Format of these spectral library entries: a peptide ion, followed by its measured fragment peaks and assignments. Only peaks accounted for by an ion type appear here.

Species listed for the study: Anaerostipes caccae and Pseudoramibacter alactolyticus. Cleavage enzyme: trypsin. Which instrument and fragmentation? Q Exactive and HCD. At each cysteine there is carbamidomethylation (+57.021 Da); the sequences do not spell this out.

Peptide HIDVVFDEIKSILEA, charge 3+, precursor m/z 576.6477
120.081/222 [Imm-F]
201.087/948 [y2-18]
223.156/700 [a2]
251.150/427 [b2]
314.169/213 [y3-18]
348.168/364 [b3-18]
366.175/403 [b3]
442.304/339 [internal-IKSI]
465.246/524 [b4]
564.314/662 [b5]
826.415/330 [b7]
955.454/999 [b8]
1068.535/600 [b9]
Confidence in the match: 99%